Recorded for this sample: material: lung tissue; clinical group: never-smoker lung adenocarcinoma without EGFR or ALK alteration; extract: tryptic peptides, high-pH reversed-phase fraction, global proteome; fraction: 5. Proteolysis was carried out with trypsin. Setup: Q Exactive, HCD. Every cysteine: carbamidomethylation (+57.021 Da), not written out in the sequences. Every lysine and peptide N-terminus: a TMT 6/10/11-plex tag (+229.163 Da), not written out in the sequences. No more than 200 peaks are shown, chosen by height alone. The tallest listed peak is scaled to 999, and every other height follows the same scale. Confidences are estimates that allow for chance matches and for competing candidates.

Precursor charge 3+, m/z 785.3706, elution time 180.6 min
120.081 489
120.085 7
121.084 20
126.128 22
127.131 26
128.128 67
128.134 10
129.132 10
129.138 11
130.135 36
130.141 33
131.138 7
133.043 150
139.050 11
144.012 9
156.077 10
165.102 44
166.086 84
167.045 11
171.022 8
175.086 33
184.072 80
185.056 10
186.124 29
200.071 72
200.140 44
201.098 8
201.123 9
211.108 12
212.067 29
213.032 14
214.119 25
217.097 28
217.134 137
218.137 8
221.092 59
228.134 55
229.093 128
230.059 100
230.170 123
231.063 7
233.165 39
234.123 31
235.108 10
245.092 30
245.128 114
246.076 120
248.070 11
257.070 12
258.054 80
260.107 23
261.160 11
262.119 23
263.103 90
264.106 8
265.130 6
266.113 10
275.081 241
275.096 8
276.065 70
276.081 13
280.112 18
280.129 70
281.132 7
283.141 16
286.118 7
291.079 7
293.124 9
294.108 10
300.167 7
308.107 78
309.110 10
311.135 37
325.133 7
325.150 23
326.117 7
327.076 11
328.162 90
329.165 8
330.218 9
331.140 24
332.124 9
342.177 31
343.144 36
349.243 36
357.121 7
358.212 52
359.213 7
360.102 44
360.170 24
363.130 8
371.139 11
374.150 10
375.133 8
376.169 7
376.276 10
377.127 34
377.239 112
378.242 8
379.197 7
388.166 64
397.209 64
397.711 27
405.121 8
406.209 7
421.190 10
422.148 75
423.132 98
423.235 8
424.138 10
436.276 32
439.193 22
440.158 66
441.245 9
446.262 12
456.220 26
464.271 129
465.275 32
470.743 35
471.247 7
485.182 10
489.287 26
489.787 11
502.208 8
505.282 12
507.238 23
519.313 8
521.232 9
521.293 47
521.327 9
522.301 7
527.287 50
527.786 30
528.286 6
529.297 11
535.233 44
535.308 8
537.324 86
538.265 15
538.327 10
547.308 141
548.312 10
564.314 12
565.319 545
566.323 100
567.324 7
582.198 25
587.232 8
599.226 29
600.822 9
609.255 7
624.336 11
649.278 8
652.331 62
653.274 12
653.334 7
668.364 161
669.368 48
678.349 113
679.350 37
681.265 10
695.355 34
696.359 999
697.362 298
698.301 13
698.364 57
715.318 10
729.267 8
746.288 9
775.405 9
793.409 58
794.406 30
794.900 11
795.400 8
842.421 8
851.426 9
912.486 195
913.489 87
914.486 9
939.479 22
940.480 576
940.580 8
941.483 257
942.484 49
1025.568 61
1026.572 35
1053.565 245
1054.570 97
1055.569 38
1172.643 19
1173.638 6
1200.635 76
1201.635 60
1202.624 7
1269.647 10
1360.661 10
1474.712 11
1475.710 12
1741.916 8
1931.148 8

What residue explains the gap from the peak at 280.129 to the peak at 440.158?
The gap amounts to 160.029; the matching residue is cysteine (C) with carbamidomethylation at residue mass 160.031.

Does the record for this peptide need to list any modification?
None.

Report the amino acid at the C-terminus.
Phenylalanine, symbol F.

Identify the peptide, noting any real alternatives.
* FSTMPFLFCNINNVCNF | 99%

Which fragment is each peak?
120.081 immonium F
121.084 immonium F iso1
126.128 tag reporter
127.131 tag reporter
128.128 tag reporter
128.134 tag reporter
129.132 tag reporter
129.138 tag reporter
130.135 tag reporter
130.141 tag reporter
131.138 tag reporter
133.043 immonium C(cam)
166.086 y1
186.124 internal NV-CO
200.140 internal NI-CO
201.098 internal NN-CO
214.119 internal NV
217.134 internal PF-CO
218.137 internal PF-CO iso1
228.134 internal NI
229.093 internal NN
230.170 tag ion
233.165 internal FL-CO
245.128 internal PF
260.107 internal VC
261.160 internal FL
262.119 y2-H2O
263.103 y2-NH3
264.106 y2-NH3 iso1
275.081 internal CN
280.112 internal FC-CO
280.129 y2
281.132 y2 iso1
308.107 internal FC
309.110 internal FC iso1
328.162 internal NNV
329.165 internal NNV iso1
342.177 internal NIN
349.243 a1
358.212 internal PFL
359.213 internal PFL iso1
374.150 internal NVC
376.169 internal MPF
377.239 b1
378.242 b1 iso1
388.166 internal CNI
421.190 internal LFC
422.148 y3-H2O
423.132 y3-NH3
424.138 y3-NH3 iso1
436.276 a2
440.158 y3
441.245 internal INNV
446.262 b2-H2O
456.220 internal NINN
464.271 b2
465.275 b2 iso1
502.208 internal CNIN
505.282 internal PFLF
535.233 internal LFCN
537.324 a3
538.327 a3 iso1
547.308 b3-H2O
548.312 b3-H2O iso1
565.319 b3
566.323 b3 iso1
567.324 b3 iso2
653.274 y5
668.364 a4
669.368 a4 iso1
678.349 b4-H2O
679.350 b4-H2O iso1
696.359 b4
697.362 b4 iso1
698.364 b4 iso2
775.405 b5-H2O
793.409 b5
794.406 b5 iso1
912.486 a6
913.489 a6 iso1
914.486 a6 iso2
940.480 b6
941.483 b6 iso1
942.484 b6 iso2
1025.568 a7
1026.572 a7 iso1
1053.565 b7
1054.570 b7 iso1
1055.569 b7 iso2
1172.643 a8
1173.638 a8 iso1
1200.635 b8
1201.635 b8 iso1
1360.661 b9
1474.712 b10
1475.710 b10 iso1